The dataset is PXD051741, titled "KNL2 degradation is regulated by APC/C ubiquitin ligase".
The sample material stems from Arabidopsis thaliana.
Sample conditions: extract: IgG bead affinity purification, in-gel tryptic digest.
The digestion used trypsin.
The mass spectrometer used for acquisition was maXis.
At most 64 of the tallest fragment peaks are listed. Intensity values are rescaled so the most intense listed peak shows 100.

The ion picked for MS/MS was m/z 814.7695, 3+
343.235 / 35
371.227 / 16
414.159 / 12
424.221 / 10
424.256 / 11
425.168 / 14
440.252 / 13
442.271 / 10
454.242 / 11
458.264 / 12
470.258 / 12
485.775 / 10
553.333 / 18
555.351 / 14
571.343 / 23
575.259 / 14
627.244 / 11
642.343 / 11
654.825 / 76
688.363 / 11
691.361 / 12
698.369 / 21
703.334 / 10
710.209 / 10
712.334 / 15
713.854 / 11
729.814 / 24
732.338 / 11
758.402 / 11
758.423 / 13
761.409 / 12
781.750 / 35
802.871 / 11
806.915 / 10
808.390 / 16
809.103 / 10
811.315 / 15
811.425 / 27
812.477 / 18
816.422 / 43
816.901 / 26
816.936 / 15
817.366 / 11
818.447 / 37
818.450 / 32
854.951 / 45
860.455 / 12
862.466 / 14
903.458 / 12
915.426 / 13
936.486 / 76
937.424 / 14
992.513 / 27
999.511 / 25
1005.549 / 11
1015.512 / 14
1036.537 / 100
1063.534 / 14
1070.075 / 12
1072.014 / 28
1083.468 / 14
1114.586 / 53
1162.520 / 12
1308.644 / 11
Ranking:
1. LTGVSLYSGVGM[Oxidation]GTKPLELVYNK (90%)
PTMs: oxidation on M12
Calculated monoisotopic mass: 2441.2876 Da
Error: -0.4 ppm
Stretches of unproven order: L1-T2, G3-V4, G9-V20, Y21-K23
Marked peaks: 1036.537 (y19^2), 936.486 (y17^2), 1114.586 (y21^2), 854.951 (y16^2), 343.235 (a4), 811.425 (y15^2), 571.343 (b6), 553.333 (b6-H2O), 371.227 (b4), 440.252 (b5-H2O), 860.455 (b9-H2O), 458.264 (b5), 809.103 (precursor-NH3^3), 424.221 (y3)